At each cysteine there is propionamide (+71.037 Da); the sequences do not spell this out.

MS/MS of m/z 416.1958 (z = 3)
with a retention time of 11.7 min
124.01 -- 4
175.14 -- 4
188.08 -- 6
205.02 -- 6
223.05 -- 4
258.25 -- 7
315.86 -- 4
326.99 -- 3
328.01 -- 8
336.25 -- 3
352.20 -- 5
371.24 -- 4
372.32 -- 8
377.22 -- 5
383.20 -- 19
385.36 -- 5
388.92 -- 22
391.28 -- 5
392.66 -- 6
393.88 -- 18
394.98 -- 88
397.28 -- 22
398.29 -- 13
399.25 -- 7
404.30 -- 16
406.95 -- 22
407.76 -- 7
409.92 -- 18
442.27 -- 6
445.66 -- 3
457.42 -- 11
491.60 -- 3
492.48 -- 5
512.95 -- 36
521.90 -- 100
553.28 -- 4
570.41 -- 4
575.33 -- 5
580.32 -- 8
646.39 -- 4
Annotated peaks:
- y3+, 371.24
- y4+, 442.27
- y5+, 570.41
- y6++, 336.25
- y8++, 457.42
- y9++, 521.90
- y10+++, 397.28
- b2+, 205.02
- y9-H2O++, 512.95
Possible peptides:
- GM[Oxidation]EELTQASHK	99%
Elemental formula: C50H83N15O20S | Backbone bonds with an ion: 7 of 10 | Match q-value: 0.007 | Precursor neutral mass: 1245.566 Da | Stretches of unproven order: E4-L5, S9-K11

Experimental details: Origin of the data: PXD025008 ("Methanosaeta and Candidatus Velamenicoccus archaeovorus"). Sample conditions: run type: fraction series; organism: Methanosaeta and Candidatus Velamenicoccus archaeovorus (enrichment culture); material: cells; medium: methanogenic medium with limonene as carbon source; extract: 10 000 S pellet (10kS cells); fraction: gel slice 02. Digestion of the proteins employed trypsin. Instrument = LTQ Orbitrap Velos; fragmentation = CID. Fragment m/z values are accurate only to about 0.5.